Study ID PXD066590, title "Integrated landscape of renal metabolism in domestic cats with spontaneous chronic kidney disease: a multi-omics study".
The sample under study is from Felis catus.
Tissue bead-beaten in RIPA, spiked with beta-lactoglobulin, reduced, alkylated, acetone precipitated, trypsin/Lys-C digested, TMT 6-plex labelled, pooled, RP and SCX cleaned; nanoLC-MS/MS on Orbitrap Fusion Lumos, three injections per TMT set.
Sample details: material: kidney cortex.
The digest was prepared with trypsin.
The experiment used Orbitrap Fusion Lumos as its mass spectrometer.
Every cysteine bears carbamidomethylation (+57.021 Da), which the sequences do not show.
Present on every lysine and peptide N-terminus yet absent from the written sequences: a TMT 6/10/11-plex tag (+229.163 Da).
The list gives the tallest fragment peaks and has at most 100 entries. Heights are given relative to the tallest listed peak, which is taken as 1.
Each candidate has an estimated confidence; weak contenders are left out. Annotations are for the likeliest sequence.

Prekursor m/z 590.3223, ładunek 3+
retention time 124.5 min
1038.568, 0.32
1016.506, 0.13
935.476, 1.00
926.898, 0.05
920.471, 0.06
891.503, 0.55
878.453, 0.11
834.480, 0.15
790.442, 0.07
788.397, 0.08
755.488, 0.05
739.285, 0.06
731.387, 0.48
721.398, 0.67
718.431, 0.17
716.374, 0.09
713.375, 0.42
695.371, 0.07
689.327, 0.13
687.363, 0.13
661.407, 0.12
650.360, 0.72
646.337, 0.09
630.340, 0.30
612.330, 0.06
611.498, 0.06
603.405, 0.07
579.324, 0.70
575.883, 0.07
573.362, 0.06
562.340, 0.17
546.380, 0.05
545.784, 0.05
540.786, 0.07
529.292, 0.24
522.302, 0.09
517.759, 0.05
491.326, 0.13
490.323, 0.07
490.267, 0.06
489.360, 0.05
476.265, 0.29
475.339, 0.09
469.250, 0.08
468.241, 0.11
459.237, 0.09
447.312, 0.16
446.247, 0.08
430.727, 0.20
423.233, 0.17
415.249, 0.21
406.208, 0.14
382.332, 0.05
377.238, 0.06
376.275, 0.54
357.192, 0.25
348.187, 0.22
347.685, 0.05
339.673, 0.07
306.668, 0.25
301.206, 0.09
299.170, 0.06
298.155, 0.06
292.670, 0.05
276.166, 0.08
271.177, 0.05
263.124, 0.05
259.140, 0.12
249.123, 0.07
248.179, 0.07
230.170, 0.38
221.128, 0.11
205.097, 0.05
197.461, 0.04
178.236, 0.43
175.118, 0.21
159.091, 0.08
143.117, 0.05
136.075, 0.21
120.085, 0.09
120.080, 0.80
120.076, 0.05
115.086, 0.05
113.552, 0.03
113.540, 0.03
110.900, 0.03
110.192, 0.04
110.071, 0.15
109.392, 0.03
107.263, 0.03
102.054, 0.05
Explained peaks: 120.080 (imm F); 175.118 (y1); 205.097 (int(FG)); 221.128 (int(TF-CO)); 230.170 (tag ion); 249.123 (int(TF)); 259.140 (y2-NH3); 276.166 (y2); 299.170 (int(AAGV)); 301.206 (b1); 406.208 (y3-NH3); 415.249 (b2); 423.233 (y3); 522.302 (y4); 529.292 (b3); 579.324 (y5); 612.330 (b4-H2O); 630.340 (b4); 650.360 (y6); 713.375 (b5-H2O); 721.398 (y7); 731.387 (b5); 834.480 (y8); 878.453 (b6); 891.503 (y9); 935.476 (b7); 1038.568 (y10)
Candidate sequences:
1. ANNTTFGLAAGVFTR (very high, 99%)
Modifications: only the fixed ones
Mass error: -1.1 ppm
Matched intensity: 56%
Cleavages seen: 14 of 14
Taxon: Felis catus
Precursor neutral mass: 1767.945 Da
Order taken from the database: none